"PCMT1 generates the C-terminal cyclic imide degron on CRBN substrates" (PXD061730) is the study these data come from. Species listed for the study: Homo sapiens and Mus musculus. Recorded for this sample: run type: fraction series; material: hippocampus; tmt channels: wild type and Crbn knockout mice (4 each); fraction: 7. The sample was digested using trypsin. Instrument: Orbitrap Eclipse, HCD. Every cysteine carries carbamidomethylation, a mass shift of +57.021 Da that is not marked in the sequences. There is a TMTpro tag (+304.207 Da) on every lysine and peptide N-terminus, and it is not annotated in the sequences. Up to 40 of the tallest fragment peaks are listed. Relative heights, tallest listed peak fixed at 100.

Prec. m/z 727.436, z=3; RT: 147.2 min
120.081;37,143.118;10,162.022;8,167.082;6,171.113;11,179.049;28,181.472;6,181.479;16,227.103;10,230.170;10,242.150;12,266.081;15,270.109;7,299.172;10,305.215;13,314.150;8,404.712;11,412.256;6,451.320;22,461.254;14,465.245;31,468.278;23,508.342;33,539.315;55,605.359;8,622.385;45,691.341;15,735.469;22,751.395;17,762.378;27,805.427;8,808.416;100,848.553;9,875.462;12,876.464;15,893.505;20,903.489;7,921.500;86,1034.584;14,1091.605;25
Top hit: YAPDGILGLQLINGK
Estimated confidence: 0.50
Close rivals: YAPDGIIGLQLINGK (confidence 0.50)
The I/L forms fit the peaks equally well.
Peaks accounted for for the first candidate:
120.081;37 = none,143.118;10 = int(GI-CO),162.022;8 = none,167.082;6 = none,171.113;11 = int(GI),179.049;28 = none,181.472;6 = none,181.479;16 = none,227.103;10 = none,230.170;10 = none,242.150;12 = int(LQ),266.081;15 = none,270.109;7 = int(PDG),299.172;10 = int(GLQ),305.215;13 = whole tag,314.150;8 = none,404.712;11 = none,412.256;6 = int(LGLQ),451.320;22 = y1+,461.254;14 = none,465.245;31 = none,468.278;23 = b1+,508.342;33 = y2+,539.315;55 = b2+,605.359;8 = y3-NH3+,622.385;45 = y3+,691.341;15 = none,735.469;22 = y4+,751.395;17 = b4+,762.378;27 = none,805.427;8 = none,808.416;100 = b5+,848.553;9 = y5+,875.462;12 = none,876.464;15 = none,893.505;20 = a6+,903.489;7 = b6-H2O+,921.500;86 = b6+,1034.584;14 = b7+,1091.605;25 = b8+